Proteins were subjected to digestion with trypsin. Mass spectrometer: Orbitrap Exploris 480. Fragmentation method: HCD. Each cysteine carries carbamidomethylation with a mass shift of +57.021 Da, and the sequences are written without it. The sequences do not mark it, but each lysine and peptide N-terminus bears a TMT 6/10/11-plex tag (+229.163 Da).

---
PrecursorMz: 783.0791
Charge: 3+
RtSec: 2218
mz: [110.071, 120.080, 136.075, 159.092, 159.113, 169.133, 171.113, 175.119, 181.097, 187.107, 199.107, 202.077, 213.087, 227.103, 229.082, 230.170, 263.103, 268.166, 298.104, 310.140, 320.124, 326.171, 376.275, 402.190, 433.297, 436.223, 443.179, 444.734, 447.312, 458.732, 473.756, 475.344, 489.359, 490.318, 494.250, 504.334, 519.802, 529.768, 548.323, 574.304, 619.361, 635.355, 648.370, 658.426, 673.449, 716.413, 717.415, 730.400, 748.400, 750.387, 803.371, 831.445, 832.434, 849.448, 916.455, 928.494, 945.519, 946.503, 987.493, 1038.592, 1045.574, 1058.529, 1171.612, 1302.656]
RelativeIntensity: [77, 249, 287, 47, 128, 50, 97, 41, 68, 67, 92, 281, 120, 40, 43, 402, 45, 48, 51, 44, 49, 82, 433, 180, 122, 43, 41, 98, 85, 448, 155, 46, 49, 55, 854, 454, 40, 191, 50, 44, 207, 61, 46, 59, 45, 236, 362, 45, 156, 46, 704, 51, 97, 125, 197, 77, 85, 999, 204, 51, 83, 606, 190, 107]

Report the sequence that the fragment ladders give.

The 3+ precursor at m/z 783.0791 corresponds to a neutral mass of 2346.215 Da.

The y ladder begins at 19.018 (water plus a proton) and is read from the C-terminus:
y1 376.275: +357.257 = K(+229.16)
y2 447.312: +71.037 = A
y3 504.334: +57.022 = G
y4 619.361: +115.027 = D
y5 748.400: +129.039 = possibly E
y6 849.448: +101.048 = T
y7 946.503: +97.055 = P
y8 1045.574: +99.071 = V
End of the y ladder to MH+: 1301.65 = a gap, left open

b series (read from the N-terminus; start 1.007, a proton):
b 574.304: +573.297 = a gap, left open
b 803.371: +229.067 = perhaps D + N (order unknown)
b 916.455: +113.084 = L/I
b 987.493: +71.038 = A
b 1058.529: +71.036 = A
b 1171.612: +113.083 = L/I
b 1302.656: +131.044 = M

That gives <573.297><229.067>LAALMVPT<129.039>DGAK; these steps do not settle the rest. L = Leu or Ile.

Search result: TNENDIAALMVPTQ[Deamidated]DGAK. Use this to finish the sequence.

Gap 573.297 -> [TMT6plex]-TNE (573.296)
Gap 229.067 -> ND (229.070)
Gap 129.039 -> Q[Deamidated] (129.043)
The peptide's calculated mass is 2346.214 Da.

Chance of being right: 99%
Peak annotations:
- 171.113: internal PT-CO
- 181.097: internal PT-H2O
- 199.107: internal PT
- 230.170: intact tag
- 376.275: y1
- 443.179: internal PTQ[Deamidated]D
- 447.312: y2
- 473.756: y7^2+
- 504.334: y3
- 574.304: b3
- 619.361: y4
- 748.400: y5
- 803.371: b5
- 831.445: y6-H2O
- 849.448: y6
- 916.455: b6
- 928.494: y7-H2O
- 946.503: y7
- 987.493: b7
- 1045.574: y8
- 1058.529: b8
- 1171.612: b9
- 1302.656: b10